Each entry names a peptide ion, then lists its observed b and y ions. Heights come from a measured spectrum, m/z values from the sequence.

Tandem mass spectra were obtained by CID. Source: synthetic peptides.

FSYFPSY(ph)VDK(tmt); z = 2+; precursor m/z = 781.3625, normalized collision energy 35
1017.486[100] [y6];582.781[61] [y7^2];509.246[51] [y6^2];376.276[22] [y1];664.312[15] [y8^2];398.171[11] [b3];545.239[11] [b4];590.371[11] [y3];
491.303[8] [y2];920.433[8] [y5];1164.554[7] [y7];1186.449[5] [b9];972.354[4] [b7];642.292[3] [b5];833.401[3] [y4];1071.422[3] [b8];
707.828[2] [y9^2];729.324[2] [b6];460.720[1] [y5^2]

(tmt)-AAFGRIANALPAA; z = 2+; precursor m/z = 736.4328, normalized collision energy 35
607.864[100] [b10^2];1214.721[51] [b10];551.322[47] [b9^2];691.909[35] [b12^2];656.390[24] [b11^2];258.145[12] [y3];1101.637[11] [b9];515.803[9] [b8^2];
1171.658[6] [y12];1100.621[5] [y11];953.553[4] [y10];301.207[3] [b1];372.244[3] [b2];519.313[3] [b3];1030.599[3] [b8];371.229[2] [y4];
916.557[2] [b7];458.782[1] [b7^2]

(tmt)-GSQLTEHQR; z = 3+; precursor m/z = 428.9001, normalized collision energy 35
502.282[100] [b3];220.622[67] [y3^2];569.279[62] [y4];670.327[58] [y5];335.667[52] [y5^2];440.236[52] [y3];615.366[48] [b4];303.178[33] [y2];
392.209[33] [y6^2];491.761[33] [b7^2];555.791[29] [b8^2];175.119[17] [y1];374.224[15] [b2];845.457[15] [b6];716.414[10] [b5];285.143[8] [y4^2];
456.238[6] [y7^2];499.754[6] [y8^2];783.411[6] [y6];287.192[4] [b1]

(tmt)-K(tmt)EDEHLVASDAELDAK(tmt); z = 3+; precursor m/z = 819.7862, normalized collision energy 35
655.379[100] [b7^2];891.967[78] [b12^2];791.927[74] [b10^2];1006.023[74] [b14^2];690.898[64] [b8^2];605.845[63] [b6^2];447.313[46] [y2];804.466[40] [y5];
549.303[39] [b5^2];562.340[38] [y3];1148.600[38] [y9];875.504[35] [y6];416.252[34] [b3^2];675.424[33] [y4];1077.562[30] [y8];948.509[24] [b13^2];
1247.668[23] [y10];376.276[22] [y1];831.498[22] [b3];734.414[18] [b9^2];1041.541[17] [b15^2];990.531[16] [y7];480.774[11] [b4^2];827.446[9] [b11^2];
960.540[6] [b4];680.880[5] [y11^2];716.471[5] [b2];1626.854[5] [y13];358.739[4] [b2^2];1360.752[4] [y11];587.428[3] [b1];749.409[3] [y12^2];
871.444[3] [y14^2];1097.599[3] [b5];1210.683[3] [b6];935.965[2] [y15^2];1309.752[2] [b7];402.737[1] [y5^2];495.769[1] [y7^2];539.285[1] [y8^2];
574.803[1] [y9^2];1467.821[1] [b9];1497.811[1] [y12]

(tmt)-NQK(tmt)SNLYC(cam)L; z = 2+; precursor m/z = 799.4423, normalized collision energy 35
653.880[100] [b7^2];733.895[94] [b8^2];572.348[63] [b6^2];515.806[46] [b5^2];1306.752[11] [b7];1143.689[10] [b6];1030.605[6] [b5];458.784[5] [b4^2];
829.530[5] [b3];472.272[4] [b2];1126.613[4] [y7];292.133[3] [y2];344.213[3] [b1];769.355[3] [y6];916.562[3] [b4];455.196[2] [y3];
563.810[2] [y7^2];682.323[2] [y5];1254.671[2] [y8];568.280[1] [y4]

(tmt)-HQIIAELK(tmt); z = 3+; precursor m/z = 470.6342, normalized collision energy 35
461.271[100] [b6^2];376.276[68] [y1];361.232[67] [b4^2];517.813[62] [b7^2];396.750[50] [b5^2];489.360[37] [y2];689.440[33] [y4];618.402[32] [y3];
304.690[31] [b3^2];608.372[20] [b3];401.765[14] [y5^2];248.147[8] [b2^2];721.456[8] [b4];802.524[7] [y5];345.223[5] [y4^2];495.288[5] [b2];
309.705[3] [y3^2];367.229[3] [b1];792.493[3] [b5];245.184[2] [y2^2];921.536[2] [b6];522.337[1] [y7^2]